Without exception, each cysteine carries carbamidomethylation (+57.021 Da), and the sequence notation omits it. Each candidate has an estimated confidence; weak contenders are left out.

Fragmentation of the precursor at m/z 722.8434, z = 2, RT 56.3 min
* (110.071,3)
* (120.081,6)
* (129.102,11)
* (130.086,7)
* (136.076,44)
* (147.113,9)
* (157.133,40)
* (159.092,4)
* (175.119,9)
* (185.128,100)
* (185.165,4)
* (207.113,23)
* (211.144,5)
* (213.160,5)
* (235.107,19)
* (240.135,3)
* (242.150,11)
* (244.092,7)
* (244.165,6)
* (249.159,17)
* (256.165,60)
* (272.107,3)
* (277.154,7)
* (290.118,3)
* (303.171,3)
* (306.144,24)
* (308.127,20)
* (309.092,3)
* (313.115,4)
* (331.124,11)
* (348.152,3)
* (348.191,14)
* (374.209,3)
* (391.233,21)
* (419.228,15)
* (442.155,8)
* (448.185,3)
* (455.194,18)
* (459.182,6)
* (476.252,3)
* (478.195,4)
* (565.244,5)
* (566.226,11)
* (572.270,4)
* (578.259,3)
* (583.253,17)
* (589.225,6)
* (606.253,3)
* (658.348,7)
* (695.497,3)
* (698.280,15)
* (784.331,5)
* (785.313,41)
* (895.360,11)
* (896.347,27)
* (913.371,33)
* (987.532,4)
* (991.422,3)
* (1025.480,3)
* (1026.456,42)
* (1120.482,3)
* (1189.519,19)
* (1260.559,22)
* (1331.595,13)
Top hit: IAAYLQSDQ[Deamidated]FCK (very high)
Modified residues: deamidation on Q9 | Formula: C64H97N15O21S | Explained intensity: 81% | Species: Homo sapiens | Residues the ladder does not order: Q9-C11
Peak identities: immonium F = 120.081; y_1-H2O = 129.102; y_1-NH3 = 130.086; immonium Y = 136.076; y_1 = 147.113; a_2 = 157.133; b_2 = 185.128; internal AY-CO = 207.113; internal AY = 235.107; internal LQ = 242.150; internal YL-CO = 249.159; b_3 = 256.165; internal YL = 277.154; y_2-NH3 = 290.118; internal AAY = 306.144; internal QSD-H2O = 313.115; internal QSD = 331.124; internal AYL = 348.191; a_4 = 391.233; b_4 = 419.228; y_7-H2O++ = 448.185; internal AYLQ = 476.252; y_4-H2O = 565.244; y_4-NH3 = 566.226; y_4 = 583.253; y_5 = 698.280; y_6 = 785.313; y_7-H2O = 895.360; y_7-NH3 = 896.347; y_7 = 913.371; y_8 = 1026.456; y_9 = 1189.519; y_10 = 1260.559; y_11 = 1331.595

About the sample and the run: Material from Homo sapiens was analysed. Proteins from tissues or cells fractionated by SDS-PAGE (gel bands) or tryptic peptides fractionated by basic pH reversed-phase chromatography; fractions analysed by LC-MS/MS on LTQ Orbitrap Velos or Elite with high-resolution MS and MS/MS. Experimental condition: clinical group: histologically normal; time: adult; material: testis; extract: SDS-PAGE gel protein fractionation; method: gel fractionation, LTQ Orbitrap Elite; fraction: 19. The enzyme used for digestion was trypsin. The fragmentation method was HCD.